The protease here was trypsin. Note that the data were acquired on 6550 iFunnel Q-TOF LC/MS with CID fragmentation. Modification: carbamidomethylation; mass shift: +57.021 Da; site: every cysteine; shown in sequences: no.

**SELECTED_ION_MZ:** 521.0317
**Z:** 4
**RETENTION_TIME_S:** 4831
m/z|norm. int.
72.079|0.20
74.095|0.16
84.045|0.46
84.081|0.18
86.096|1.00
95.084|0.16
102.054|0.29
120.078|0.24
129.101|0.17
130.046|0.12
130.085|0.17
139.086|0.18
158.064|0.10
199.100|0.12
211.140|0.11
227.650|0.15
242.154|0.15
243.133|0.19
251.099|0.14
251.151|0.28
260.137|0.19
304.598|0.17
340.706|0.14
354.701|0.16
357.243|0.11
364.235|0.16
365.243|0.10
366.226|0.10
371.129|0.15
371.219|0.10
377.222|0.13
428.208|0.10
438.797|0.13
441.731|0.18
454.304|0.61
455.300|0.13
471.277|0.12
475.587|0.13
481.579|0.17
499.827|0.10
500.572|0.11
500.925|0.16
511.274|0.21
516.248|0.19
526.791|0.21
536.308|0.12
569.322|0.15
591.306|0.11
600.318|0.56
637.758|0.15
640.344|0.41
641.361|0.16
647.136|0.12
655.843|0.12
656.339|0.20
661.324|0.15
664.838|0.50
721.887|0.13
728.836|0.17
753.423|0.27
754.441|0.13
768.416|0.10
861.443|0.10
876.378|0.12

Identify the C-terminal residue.
Lysine (K)

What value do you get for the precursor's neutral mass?
2080.098 Da, the result of (m/z minus 1.00728) times 4.

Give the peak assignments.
[(86.096, "imm L/I"), (454.304, "y4"), (600.318, "y10^2+"), (664.838, "y11^2+"), (84.045, "imm E-18"), (640.344, "b5"), (102.054, "imm E"), (251.151, "b2"), (753.423, "b6"), (120.078, "imm F"), (526.791, "y9-18^2+"), (656.339, "y11-17^2+"), (243.133, "EL internal"), (441.731, "b7^2+"), (84.081, "imm K-17"), (129.101, "y1-18"), (130.085, "y1-17"), (364.235, "b3"), (569.322, "y5"), (377.222, "b6^2+"), (471.277, "y8^2+"), (655.843, "y11-18^2+"), (357.243, "y3"), (591.306, "y10-18^2+")]

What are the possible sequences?
* LHLFELEEEMKIDPPIK, confident

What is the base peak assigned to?
It is imm L/I at m/z 86.096: the immonium ion of leucine or isoleucine.

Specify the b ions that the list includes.
b2, b3, b5, b6 and b7.

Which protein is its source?
Uncharacterized protein (L484_001701, W9R7K2, Morus notabilis), residues 290 to 306.